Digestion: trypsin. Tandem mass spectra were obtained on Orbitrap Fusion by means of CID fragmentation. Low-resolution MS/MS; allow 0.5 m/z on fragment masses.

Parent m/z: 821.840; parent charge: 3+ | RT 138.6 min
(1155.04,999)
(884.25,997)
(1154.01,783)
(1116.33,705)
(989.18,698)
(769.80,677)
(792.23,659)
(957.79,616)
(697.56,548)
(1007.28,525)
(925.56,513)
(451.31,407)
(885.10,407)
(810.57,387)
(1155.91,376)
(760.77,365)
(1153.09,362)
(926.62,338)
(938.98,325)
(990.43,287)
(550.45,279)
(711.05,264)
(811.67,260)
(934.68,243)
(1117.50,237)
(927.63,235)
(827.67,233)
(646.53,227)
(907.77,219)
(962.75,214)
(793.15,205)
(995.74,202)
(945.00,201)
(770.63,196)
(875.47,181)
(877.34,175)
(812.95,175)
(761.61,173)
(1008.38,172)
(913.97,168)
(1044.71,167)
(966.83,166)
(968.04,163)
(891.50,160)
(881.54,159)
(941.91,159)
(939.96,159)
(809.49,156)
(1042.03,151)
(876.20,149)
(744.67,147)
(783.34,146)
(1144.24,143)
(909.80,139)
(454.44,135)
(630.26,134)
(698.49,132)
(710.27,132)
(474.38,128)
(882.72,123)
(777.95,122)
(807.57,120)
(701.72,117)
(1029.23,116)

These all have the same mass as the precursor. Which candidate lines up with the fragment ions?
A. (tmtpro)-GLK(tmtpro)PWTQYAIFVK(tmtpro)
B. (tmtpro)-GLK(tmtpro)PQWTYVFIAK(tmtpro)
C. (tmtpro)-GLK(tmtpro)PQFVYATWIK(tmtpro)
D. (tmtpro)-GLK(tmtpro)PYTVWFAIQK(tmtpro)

Select A ((tmtpro)-GLK(tmtpro)PWTQYAIFVK(tmtpro)). b and y ions with a match: 15 for A, 8 for B, 4 for C and 5 for D.

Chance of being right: 99%
Annotated peaks: y1 (451.31), b3++ (454.44), y2 (550.45), b6++ (646.53), y3 (697.56), y3 13C (698.49), y12+++ or b7-H2O++ (701.72), b8++ (792.23), y4 (810.57), y4 13C (811.67), b9++ (827.67), y5 (881.54), b10++ (884.25), b3 (907.77), b11++ (957.79), b12++ (1007.28), y6 (1044.71)